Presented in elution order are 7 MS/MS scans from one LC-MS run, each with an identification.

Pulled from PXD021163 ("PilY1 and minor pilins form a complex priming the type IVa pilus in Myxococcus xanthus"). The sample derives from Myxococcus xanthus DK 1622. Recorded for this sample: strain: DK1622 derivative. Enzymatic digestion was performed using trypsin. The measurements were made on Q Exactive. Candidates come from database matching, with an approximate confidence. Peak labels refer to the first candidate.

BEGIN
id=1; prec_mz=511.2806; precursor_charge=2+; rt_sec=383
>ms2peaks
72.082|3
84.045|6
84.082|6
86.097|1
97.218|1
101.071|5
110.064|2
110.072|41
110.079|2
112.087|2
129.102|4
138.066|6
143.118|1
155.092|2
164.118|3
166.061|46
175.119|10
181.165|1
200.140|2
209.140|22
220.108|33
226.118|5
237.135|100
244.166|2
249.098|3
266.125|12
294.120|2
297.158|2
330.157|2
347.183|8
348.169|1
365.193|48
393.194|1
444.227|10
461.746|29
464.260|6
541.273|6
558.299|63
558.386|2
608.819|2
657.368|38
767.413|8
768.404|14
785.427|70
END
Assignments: 175.119: y1 +R, 558.299: y5, 657.368: y6 +V, 785.427: y7 +Q, 461.746: y8++ +H, 237.135: b2 +VH, 365.193: b3 +Q, 464.260: b4 +V, 541.273: y5-NH3, 767.413: y7-H2O, 768.404: y7-NH3, 347.183: b3-H2O, 348.169: b3-NH3, 209.140: a2, 226.118: internal PQ, 266.125: internal HQ, 297.158: internal PQA, 72.082: immonium V, 84.045: immonium Q-NH3, 101.071: immonium Q, 110.072: immonium H, 112.087: immonium R-NH3
Match: VHQVPQASR, probability 99%
Mods: none | Error: +0.2 ppm | Bond coverage: 5 of 8 | Source protein: DNA gyrase subunit A (gyrA, Q1DE91) | Protein's organism: Myxococcus xanthus

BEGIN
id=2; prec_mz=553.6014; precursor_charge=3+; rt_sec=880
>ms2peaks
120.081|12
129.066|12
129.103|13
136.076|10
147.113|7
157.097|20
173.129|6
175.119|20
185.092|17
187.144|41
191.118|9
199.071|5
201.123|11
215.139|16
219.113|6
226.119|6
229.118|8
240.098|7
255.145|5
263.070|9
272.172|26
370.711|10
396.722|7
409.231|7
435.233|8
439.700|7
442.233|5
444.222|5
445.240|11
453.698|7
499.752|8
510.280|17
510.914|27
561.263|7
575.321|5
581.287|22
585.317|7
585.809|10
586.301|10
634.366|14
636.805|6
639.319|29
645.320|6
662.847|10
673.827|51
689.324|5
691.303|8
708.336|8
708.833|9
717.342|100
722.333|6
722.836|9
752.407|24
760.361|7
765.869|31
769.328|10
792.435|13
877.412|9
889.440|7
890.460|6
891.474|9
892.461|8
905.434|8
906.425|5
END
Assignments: 175.119: y1 +R, 272.172: y2 +P, 370.711: y7++, 435.233: y8++ +E, 499.752: y9++ +E, 581.287: y10++ +Y, 645.320: y11++ +Q, 673.827: y12++ +G, 717.342: y13++ +S, 765.869: y14++ +P, 510.914: y14+++, 129.066: b2 +GA, 226.119: b3 +P, 255.145: y2-NH3, 636.805: y11-NH3++, 708.336: y13-H2O++, 708.833: y13-NH3++, 157.097: internal PS-CO, 185.092: internal PS, 136.076: immonium Y
Match: GAPSGQYEETGPGRPR, probability 99%
Mods: none | Error: +0.9 ppm | Bond coverage: 10 of 15 | Source protein: Ribonuclease R (rnr, Q1D4N8) | Protein's organism: Myxococcus xanthus

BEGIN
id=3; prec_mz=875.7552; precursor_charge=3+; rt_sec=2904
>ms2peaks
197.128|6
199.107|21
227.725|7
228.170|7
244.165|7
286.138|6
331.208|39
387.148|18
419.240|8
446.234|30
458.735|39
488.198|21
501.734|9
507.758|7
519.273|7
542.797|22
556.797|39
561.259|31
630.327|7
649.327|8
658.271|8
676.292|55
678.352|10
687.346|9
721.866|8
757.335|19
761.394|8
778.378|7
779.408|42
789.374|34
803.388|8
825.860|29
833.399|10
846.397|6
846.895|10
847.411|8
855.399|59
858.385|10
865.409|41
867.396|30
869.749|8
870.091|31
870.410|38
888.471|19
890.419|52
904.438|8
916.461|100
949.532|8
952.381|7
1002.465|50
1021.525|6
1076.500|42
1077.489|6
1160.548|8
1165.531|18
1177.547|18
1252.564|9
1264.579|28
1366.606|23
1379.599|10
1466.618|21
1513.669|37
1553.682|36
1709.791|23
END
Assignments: 419.240: y3 +MLR, 649.327: y5 +TE, 778.378: y6 +E, 865.409: y7 +S, 1002.465: y8 +H, 501.734: y8++, 1165.531: y9 +Y, 1252.564: y10 +S, 1366.606: y11 +N, 1513.669: y12 +F, 757.335: y12++, 1709.791: y14 +PV, 855.399: y14++, 678.352: b6, 779.408: b7 +T, 916.461: b8 +H, 458.735: b8++, 556.797: b10++ +PV, 630.327: b11++ +F, 687.346: b12++ +N, 847.411: y7-H2O, 846.397: y14-H2O++, 846.895: y14-NH3++, 761.394: b7-H2O, 721.866: b13-H2O++, 803.388: b14-H2O++, 1160.548: b20-H2O++, 888.471: a8, 869.749: prec-H2O+++, 870.091: prec-NH3+++, 197.128: internal PV
Match: RSSAYLTHPVFNSYHSETEMLR, probability 99%
Mods: none | Error: -0.2 ppm | Bond coverage: 12 of 21 | Source protein: Glycine dehydrogenase (decarboxylating) (gcvP, Q1D7X2) | Protein's organism: Myxococcus xanthus

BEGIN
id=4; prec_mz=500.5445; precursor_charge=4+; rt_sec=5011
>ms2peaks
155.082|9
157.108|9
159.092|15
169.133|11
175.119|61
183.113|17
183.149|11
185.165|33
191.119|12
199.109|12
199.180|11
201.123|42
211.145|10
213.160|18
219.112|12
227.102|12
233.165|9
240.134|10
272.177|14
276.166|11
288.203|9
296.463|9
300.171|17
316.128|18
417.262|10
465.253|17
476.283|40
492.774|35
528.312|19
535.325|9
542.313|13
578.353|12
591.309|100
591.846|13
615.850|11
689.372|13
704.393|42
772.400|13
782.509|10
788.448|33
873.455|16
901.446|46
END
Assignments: 175.119: y1 +R, 276.166: y2 +T, 476.283: y4 +SI, 591.309: y5 +D, 704.393: y6 +L, 492.774: b9++, 542.313: b10++ +V, 591.846: b11++ +V, 157.108: y1-H2O
Match: RLVESGKDVVVLLDSITR, probability 90%
Mods: none | Error: +0.8 ppm | Bond coverage: 8 of 17 | Source protein: Transcription termination factor Rho (rho, Q1D9H4) | Protein's organism: Myxococcus xanthus

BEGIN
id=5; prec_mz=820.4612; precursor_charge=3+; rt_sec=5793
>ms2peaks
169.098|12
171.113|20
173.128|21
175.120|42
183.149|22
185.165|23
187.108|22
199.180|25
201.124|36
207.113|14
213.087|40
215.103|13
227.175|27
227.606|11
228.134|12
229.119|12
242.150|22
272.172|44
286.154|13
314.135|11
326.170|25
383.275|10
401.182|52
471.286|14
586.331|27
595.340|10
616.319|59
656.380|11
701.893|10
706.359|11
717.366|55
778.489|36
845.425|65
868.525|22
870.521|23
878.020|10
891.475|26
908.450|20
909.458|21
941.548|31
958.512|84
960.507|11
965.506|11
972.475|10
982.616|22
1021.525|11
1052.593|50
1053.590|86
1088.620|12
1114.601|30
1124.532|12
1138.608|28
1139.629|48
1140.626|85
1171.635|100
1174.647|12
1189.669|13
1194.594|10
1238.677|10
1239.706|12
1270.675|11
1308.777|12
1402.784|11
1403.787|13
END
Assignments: 175.120: y1 +R, 616.319: y5, 717.366: y6 +T, 845.425: y7 +Q, 958.512: y8 +L, 1114.601: y10 +GV, 1171.635: y11 +G, 1270.675: y12 +V, 227.175: b2 +LL, 383.275: b3 +R, 778.489: b7, 941.548: b8 +Y, 471.286: b8++, 1088.620: b9 +F, 1189.669: b10 +T, 595.340: b10++, 1402.784: b13 +VGG, 701.893: b13++, 586.331: b10-H2O++, 199.180: a2, 706.359: internal PALNYF, 1403.787: b13 13C
Match: LLRPALNYFTVGGVLQTPTGWR, probability 99%
Mods: none | Error: +5.4 ppm | Bond coverage: 14 of 21 | Source protein: PQQ enzyme repeat domain protein (MXAN_3729, Q1D609) | Protein's organism: Myxococcus xanthus

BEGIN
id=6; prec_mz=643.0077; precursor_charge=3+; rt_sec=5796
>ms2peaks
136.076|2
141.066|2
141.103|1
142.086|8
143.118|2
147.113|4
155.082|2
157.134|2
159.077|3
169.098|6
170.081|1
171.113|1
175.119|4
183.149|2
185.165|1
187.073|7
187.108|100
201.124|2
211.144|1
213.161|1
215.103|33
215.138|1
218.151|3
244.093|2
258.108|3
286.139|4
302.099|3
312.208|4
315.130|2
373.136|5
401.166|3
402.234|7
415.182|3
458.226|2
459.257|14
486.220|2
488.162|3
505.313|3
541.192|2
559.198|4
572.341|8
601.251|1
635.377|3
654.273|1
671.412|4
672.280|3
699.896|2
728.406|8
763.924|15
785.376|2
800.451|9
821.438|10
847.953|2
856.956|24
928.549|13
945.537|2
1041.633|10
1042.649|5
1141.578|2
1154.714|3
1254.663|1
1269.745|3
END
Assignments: 147.113: y1 +K, 218.151: y2 +A, 402.234: y4 +PS, 459.257: y5 +G, 572.341: y6 +L, 671.412: y7 +V, 800.451: y8 +E, 928.549: y9 +K, 1041.633: y10 +I, 1154.714: y11 +I, 1269.745: y12 +D, 635.377: y12++, 699.896: y13++ +E, 728.406: y14++ +G, 763.924: y15++ +A, 821.438: y16++ +D, 856.956: y17++ +A, 215.103: b2 +DV, 286.139: b3 +A, 401.166: b4 +D, 201.124: y2-NH3, 847.953: y17-H2O++, 187.108: a2, 141.066: internal SA-H2O, 143.118: internal VA-CO, 155.082: internal GP, 159.077: internal SA, 171.113: internal VA, 185.165: internal VL-CO, 187.073: internal AD, 213.161: internal VL, 244.093: internal DAG, 258.108: internal ADA, 302.099: internal GED, 315.130: internal ADAG, 373.136: internal DAGE, 415.182: internal GEDI
Match: DVADAGEDIIKEVLGPSAK, probability 99%
Mods: none | Error: +3.5 ppm | Bond coverage: 16 of 18 | Source protein: Glycine--tRNA ligase beta subunit (glyS, Q1D7R9) | Protein's organism: Myxococcus xanthus

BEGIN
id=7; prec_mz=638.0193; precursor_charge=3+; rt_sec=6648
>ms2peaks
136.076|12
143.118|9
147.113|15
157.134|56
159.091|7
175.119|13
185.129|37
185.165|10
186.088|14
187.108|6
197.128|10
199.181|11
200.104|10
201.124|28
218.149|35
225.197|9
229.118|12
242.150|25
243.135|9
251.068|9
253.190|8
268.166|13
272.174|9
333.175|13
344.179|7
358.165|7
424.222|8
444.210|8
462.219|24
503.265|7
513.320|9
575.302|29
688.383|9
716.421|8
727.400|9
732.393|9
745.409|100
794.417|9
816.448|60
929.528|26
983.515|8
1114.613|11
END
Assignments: 147.113: y1 +K, 218.149: y2 +A, 333.175: y3 +D, 462.219: y4 +E, 575.302: y5 +I, 688.383: y6 +L, 745.409: y7 +G, 816.448: y8 +A, 929.528: y9 +L, 1114.613: y11 +GQ, 185.129: b2 +AL, 727.400: b8, 983.515: b11 +AGQ, 201.124: y2-NH3, 444.210: y4-H2O, 268.166: b3-H2O, 157.134: a2, 186.088: internal GQ, 200.104: internal GAA, 242.150: internal QL, 243.135: internal EL, 344.179: internal LTE
Match: ALTELGAAAGQLAGLIEDAK, probability 99%
Mods: none | Error: +2.5 ppm | Bond coverage: 12 of 19 | Source protein: Mce family protein (MXAN_0251, Q1DFP1) | Protein's organism: Myxococcus xanthus